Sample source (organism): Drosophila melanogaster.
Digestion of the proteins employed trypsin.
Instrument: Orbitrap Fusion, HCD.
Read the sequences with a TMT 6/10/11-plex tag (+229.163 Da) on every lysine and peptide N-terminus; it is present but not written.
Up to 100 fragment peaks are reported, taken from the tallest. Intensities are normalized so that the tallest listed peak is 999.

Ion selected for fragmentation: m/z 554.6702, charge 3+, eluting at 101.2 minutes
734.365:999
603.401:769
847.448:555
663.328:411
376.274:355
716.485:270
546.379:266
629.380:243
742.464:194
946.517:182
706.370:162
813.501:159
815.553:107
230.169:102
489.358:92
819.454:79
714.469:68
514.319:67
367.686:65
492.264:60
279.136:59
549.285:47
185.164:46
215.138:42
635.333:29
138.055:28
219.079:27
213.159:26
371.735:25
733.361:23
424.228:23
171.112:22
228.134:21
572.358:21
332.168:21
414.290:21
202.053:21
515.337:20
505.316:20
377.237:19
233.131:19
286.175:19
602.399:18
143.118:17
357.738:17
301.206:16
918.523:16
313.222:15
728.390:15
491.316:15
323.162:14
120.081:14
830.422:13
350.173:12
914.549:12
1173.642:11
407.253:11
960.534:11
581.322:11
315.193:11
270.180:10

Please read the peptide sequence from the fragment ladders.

For the precursor at m/z 554.6702 in charge state 3+, the neutral mass is 1660.989 Da.

Here is the y series, read from the C-terminus and starting from water plus a proton (19.018):
y1 376.274: +357.256 = K(+229.16)
y2 489.358: +113.084 = L/I
y3 546.379: +57.021 = G
y4 603.401: +57.022 = G
y5 716.485: +113.084 = L/I
y6 815.553: +99.068 = V
Subtracting the last y ion from MH+: 846.44 = a gap, left open

We read the b series from the N-terminus, starting from a proton (1.007):
b1 377.237: +376.230 = F with the terminal +229.16
b2 492.264: +115.027 = D
b3 549.285: +57.021 = G
b4 663.328: +114.043 = N
b5 734.365: +71.037 = A
b6 847.448: +113.083 = L/I
b7 946.517: +99.069 = V
b ion 1173.642: +227.125 = a gap that could be A + R, or L/I + N, or Q + V
Last b -> MH+ - H2O (whole peptide): 470.34 = a gap that could be K(+229.16) + L/I

FDGNAIVLGGIK, calculated mass 1660.992 Da, is the peptide that was matched. The mass differences alone cannot distinguish L from I.

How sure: 0.99
Annotation:
  734.365 b5
  603.401 y4
  847.448 b6
  663.328 b4
  376.274 y1
  716.485 y5
  546.379 y3
  946.517 b7
  706.370 a5
  815.553 y6
  230.169 whole tag
  489.358 y2
  819.454 a6
  492.264 b2
  549.285 b3
  185.164 internal IV-CO
  635.333 a4
  213.159 internal IV
  171.112 internal LG
  228.134 internal LGG
  377.237 b1
  143.118 internal LG-CO
  918.523 a7
  120.081 imm. F
  830.422 b6-NH3
  1173.642 b10
  270.180 internal VLG